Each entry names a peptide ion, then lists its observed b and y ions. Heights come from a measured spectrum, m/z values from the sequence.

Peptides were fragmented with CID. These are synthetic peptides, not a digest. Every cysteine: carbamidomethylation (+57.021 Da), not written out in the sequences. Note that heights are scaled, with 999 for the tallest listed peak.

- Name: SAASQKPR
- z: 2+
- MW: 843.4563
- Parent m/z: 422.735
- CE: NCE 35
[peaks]
	159.076=200 b2
	175.119=30 y1
	230.114=80 b3
	264.666=20 y4++
	272.172=330 y2
	287.153=30 b6++
	308.182=180 y5++
	317.146=60 b4
	335.680=80 b7++
	343.701=999 y6++
	379.219=220 y7++
	400.267=220 y3
	445.204=50 b5
	528.325=170 y4
	573.299=20 b6
	615.357=280 y5
	670.352=30 b7
	686.394=290 y6
$$$$

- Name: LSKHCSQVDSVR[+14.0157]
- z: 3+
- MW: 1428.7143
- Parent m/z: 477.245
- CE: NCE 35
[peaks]
	189.135=170 y1
	201.123=160 b2
	288.203=80 y2
	295.169=50 y5++
	313.658=50 b5++
	329.218=60 b3
	357.174=110 b6++
	359.198=40 y6++
	375.235=360 y3
	402.714=90 y7++
	421.203=270 b7++
	466.277=440 b4
	470.737=999 b8++
	482.729=20 y8++
	490.262=759 y4
	528.251=270 b9++
	551.259=340 y9++
	571.767=70 b10++
	589.330=599 y5
	615.306=450 y10++
	621.301=70 b11++
	626.308=120 b5
	658.822=440 y11++
	713.340=60 b6
	717.389=170 y6
	804.421=30 y7
	841.398=30 b7
	964.452=30 y8
	1101.511=20 y9
$$$$

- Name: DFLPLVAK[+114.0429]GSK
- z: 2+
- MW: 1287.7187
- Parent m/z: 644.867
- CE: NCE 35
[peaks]
	263.103=270 b2
	291.166=40 y3
	376.187=140 b3
	457.277=629 y8++
	473.239=20 b4
	513.819=350 y9++
	533.304=70 y4
	586.324=30 b5
	587.353=90 y10++
	604.341=170 y5
	685.392=70 b6
	703.410=100 y6
	756.429=40 b7
	816.494=40 y7
	913.547=999 y8
	998.567=40 b8
	1026.631=30 y9
	1142.620=20 b10
$$$$

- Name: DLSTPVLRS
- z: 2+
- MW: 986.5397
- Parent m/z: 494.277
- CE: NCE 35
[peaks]
	229.118=290 b2
	262.151=70 y2
	286.182=70 y5++
	316.150=100 b3
	336.706=30 y6++
	375.235=50 y3
	380.222=50 y7++
	417.198=160 b4
	436.764=20 y8++
	441.756=280 b8++
	474.303=20 y4
	571.356=999 y5
	613.319=20 b6
	672.404=240 y6
	726.403=40 b7
	759.436=729 y7
	882.504=20 b8
$$$$

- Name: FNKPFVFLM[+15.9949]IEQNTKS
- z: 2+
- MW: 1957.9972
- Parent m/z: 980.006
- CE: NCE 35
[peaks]
	390.214=61 b3
	449.235=121 y4
	577.294=91 y5
	634.335=121 b5
	706.337=303 y6
	733.403=394 b6
	785.403=91 y13++
	812.913=30 b13++
	819.421=212 y7
	849.450=696 y14++
	863.437=303 b14++
	880.472=272 b7
	906.472=182 y15++
	927.485=787 b15++
	966.456=182 y8
	993.556=212 b8
	1079.540=272 y9
	1140.591=151 b9
	1226.609=726 y10
	1253.675=151 b10
	1325.677=121 y11
	1382.718=242 b11
	1472.745=121 y12
	1510.776=61 b12
	1569.798=999 y13
	1624.819=30 b13
	1725.867=30 b14
$$$$

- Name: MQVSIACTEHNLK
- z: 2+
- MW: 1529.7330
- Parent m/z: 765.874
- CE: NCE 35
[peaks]
	260.197=250 y2
	359.175=140 b3
	374.240=80 y3
	446.207=40 b4
	486.732=20 y8++
	511.299=140 y4
	543.274=30 y9++
	559.291=30 b5
	586.790=120 y10++
	630.328=40 b6
	636.279=509 b11++
	640.341=90 y5
	692.821=50 b12++
	700.354=90 y12++
	741.389=170 y6
	790.359=10 b7
	891.406=10 b8
	901.420=420 y7
	972.457=999 y8
	1020.449=20 b9
	1085.541=220 y9
	1157.508=110 b10
	1172.573=579 y10
	1271.551=400 b11
	1384.635=120 b12
$$$$

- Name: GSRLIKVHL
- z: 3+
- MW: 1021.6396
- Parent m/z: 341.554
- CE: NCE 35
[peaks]
	132.102=40 y1
	269.161=20 y2
	301.162=10 b3
	368.229=60 y3
	414.246=50 b4
	439.800=10 y7++
	446.280=999 b8++
	496.324=70 y4
	527.330=50 b5
$$$$

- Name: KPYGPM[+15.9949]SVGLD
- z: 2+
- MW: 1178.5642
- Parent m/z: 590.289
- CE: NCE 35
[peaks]
	226.155=140 b2
	247.129=130 y2
	304.150=220 y3
	389.218=160 b3
	403.219=100 y4
	438.718=40 b8++
	446.240=140 b4
	467.229=120 b9++
	490.251=180 y5
	523.771=999 b10++
	543.293=20 b5
	637.286=10 y6
	690.328=220 b6
	734.339=50 y7
	777.360=140 b7
	791.360=130 y8
	876.428=929 b8
	933.450=370 b9
	954.424=210 y9
	1046.534=100 b10
	1051.476=20 y10
$$$$

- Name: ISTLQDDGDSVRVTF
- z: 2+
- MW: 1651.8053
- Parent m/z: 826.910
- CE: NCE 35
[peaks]
	267.134=80 y2
	302.171=30 b3
	366.202=50 y3
	412.219=20 y7++
	415.255=60 b4
	440.730=20 y8++
	498.243=20 y9++
	522.303=999 y4
	543.314=150 b5
	555.757=20 y10++
	619.786=90 y11++
	621.372=210 y5
	644.312=430 b12++
	658.341=140 b6
	676.328=170 y12++
	693.847=649 b13++
	708.404=500 y6
	726.852=559 y13++
	744.370=529 b14++
	770.368=110 y14++
	773.368=220 b7
	830.389=10 b8
	880.452=410 y8
	945.416=320 b9
	995.479=420 y9
	1032.448=60 b10
	1110.506=759 y10
	1131.516=270 b11
	1238.565=519 y11
	1287.618=300 b12
	1351.649=100 y12
	1386.686=290 b13
	1452.697=50 y13
	1487.734=20 b14
	1539.729=20 y14
$$$$